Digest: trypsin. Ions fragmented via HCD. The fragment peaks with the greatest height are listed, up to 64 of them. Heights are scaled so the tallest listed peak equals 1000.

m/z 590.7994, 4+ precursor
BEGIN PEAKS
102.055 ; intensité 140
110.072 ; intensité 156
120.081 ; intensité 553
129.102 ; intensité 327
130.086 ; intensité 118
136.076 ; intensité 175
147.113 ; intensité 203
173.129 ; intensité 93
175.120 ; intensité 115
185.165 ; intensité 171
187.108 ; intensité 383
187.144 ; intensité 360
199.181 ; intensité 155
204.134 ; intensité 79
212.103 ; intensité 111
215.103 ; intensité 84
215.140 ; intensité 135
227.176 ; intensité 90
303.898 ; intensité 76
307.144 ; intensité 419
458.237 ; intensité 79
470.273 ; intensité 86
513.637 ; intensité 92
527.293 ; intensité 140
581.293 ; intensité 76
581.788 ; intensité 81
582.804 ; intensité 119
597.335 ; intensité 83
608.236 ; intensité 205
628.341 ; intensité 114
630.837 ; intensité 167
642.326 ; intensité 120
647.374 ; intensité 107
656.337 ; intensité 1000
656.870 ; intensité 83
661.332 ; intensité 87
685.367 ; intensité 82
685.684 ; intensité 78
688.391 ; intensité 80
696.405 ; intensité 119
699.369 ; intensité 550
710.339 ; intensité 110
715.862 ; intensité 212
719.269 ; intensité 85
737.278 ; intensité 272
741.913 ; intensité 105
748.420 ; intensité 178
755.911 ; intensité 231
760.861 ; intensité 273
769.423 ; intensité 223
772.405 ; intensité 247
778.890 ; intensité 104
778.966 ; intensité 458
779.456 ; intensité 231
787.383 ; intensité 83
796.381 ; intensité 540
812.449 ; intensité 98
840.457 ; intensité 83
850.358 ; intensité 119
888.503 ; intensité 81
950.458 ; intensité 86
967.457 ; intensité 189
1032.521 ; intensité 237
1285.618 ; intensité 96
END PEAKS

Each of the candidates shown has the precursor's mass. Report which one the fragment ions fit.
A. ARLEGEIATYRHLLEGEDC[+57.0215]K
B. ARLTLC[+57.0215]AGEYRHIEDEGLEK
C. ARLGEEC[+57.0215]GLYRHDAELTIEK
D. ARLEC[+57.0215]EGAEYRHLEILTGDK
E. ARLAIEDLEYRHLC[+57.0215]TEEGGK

Which one? A, ARLEGEIATYRHLLEGEDC[+57.0215]K. For the b and y ions, the match counts are 17 for A, 1 for B, 3 for C, 3 for D and 4 for E.

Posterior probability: 0.99
Interpreted peaks: 656.337 is b6; 699.369 is b12 2+; 796.381 is y13 2+; 307.144 is y2; 129.102 is y1-H2O; 760.861 is y12 2+; 737.278 is y6; 755.911 is b13 2+; 769.423 is b7; 608.236 is y5; 147.113 is y1; 136.076 is immonium Y; 630.837 is b11 2+; 110.072 is immonium H; 199.181 is internal-LL-CO; 102.055 is immonium E; 527.293 is b5; 850.358 is y7; 130.086 is y1-NH3; 628.341 is a6; 710.339 is y11 2+; 812.449 is b14 2+; 227.176 is internal-LL; 470.273 is b4; 719.269 is y6-H2O; 840.457 is b8; 787.383 is y13-H2O 2+